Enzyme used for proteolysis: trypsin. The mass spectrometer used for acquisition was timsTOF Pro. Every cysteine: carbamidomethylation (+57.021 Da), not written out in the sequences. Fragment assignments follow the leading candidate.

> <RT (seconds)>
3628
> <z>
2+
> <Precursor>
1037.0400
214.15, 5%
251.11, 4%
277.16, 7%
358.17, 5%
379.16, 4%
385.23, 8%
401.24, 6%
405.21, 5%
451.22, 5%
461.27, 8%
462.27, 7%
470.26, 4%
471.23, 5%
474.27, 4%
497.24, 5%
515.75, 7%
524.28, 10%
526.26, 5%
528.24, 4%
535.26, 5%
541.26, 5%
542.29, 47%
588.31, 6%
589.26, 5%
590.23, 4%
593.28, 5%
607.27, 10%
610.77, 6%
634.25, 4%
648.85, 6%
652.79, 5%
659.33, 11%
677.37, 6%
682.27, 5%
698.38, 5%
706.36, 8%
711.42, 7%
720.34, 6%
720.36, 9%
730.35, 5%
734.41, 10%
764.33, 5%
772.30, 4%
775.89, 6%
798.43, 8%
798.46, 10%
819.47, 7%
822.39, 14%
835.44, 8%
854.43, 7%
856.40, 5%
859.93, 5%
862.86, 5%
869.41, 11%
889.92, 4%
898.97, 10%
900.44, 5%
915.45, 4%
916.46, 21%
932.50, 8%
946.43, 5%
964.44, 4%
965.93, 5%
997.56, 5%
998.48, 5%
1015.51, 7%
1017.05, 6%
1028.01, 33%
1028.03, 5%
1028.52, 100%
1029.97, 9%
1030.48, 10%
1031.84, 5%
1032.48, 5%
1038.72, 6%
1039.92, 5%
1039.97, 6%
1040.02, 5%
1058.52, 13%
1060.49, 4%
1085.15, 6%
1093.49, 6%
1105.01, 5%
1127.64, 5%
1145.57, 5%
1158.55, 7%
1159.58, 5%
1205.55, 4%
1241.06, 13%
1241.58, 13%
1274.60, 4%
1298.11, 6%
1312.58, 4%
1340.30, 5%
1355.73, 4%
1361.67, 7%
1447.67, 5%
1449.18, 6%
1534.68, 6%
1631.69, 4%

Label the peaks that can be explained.
588.31 (y5), 659.33 (y6), 822.39 (y7), 1058.52 (y9), 677.37 (y12(2+)), 405.21 (b3), 607.27 (b5), 720.36 (b6), 916.46 (b8), 915.45 (b16(2+)), 589.26 (b5-H2O), 214.15 (a2), 1028.03 (prec-H2O(2+)), 1028.52 (prec-NH3(2+))

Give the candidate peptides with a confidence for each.
* QLYSDLPVVHVYATNEPK - 98%

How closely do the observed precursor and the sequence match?
The m/z should be 1037.0362 in theory, so the error is +3.7 ppm.